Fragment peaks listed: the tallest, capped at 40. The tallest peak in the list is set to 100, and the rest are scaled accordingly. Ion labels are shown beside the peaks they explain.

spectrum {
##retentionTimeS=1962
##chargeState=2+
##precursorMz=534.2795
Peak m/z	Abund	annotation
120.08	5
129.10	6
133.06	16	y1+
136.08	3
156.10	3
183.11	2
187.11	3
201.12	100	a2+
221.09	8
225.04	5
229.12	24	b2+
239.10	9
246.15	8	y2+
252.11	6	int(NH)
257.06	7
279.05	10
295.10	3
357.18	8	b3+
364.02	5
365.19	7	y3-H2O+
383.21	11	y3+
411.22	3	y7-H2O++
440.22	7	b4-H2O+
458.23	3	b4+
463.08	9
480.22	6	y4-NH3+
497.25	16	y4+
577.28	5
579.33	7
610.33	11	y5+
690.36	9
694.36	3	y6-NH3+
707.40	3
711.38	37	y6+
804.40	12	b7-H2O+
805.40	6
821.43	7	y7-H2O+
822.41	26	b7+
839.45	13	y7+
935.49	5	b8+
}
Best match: DIQTLNHLN
Chance of being right: 99%
Elemental formula: C45H74N14O16
Monoisotopic mass: 1066.5407 Da
Precursor mass error: +3.5 ppm
Backbone bonds with an ion: 7 of 8
Protein: Sentrin-specific protease 1 (SENP1, Q9P0U3)
Residues: 456-464
Organism: Homo sapiens
Order not shown by the fragments: D1-I2

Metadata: Derived from Homo sapiens. The peptide ions were fragmented by HCD.